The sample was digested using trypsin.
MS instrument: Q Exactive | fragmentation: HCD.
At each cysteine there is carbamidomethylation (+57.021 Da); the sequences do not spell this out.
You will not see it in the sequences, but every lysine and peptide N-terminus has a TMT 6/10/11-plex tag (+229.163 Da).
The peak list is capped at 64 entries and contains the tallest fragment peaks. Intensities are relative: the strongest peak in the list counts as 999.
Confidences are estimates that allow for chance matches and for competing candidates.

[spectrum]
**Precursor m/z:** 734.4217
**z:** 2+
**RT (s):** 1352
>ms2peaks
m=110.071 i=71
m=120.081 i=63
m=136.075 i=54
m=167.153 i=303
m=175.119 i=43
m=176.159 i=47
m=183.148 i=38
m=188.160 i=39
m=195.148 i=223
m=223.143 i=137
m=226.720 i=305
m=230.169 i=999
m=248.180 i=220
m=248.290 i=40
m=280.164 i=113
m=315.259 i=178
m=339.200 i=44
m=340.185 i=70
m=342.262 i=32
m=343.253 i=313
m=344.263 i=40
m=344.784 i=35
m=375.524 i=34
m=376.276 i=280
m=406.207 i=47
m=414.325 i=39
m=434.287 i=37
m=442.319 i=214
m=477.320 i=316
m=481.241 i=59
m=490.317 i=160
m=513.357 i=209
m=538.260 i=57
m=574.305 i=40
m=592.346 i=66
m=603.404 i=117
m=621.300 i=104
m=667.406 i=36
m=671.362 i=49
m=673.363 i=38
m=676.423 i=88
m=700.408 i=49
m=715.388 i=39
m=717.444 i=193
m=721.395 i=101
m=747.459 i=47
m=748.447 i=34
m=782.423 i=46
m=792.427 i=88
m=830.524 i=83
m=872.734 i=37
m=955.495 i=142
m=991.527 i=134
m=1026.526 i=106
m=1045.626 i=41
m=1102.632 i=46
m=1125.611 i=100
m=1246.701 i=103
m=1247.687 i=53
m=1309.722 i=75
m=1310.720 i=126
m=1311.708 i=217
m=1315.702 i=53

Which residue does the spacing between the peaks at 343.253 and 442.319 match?
For a gap of 99.066, the match is valine (V), with residue mass 99.068.

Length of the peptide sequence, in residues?
Length: 9 residues.

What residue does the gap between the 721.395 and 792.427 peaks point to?
The distance between the peaks is 71.032, which fits the residue mass of alanine (A), 71.037.

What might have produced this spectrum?
1. LVAYAEDTK - high, 99%

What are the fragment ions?
intact tag (230.169), y2 (477.320), b1 (343.253), y1 (376.276), b2 (442.319), b3 (513.357), a1 (315.259), y6 (955.495), b7 (991.527), y7 (1026.526), y4 (721.395), y8 (1125.611), y5 (792.427), b4 (676.423), y3 (592.346), imm Y (136.075), b5 (747.459), a2 (414.325)

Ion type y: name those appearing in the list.
y1, y2, y3, y4, y5, y6, y7 and y8.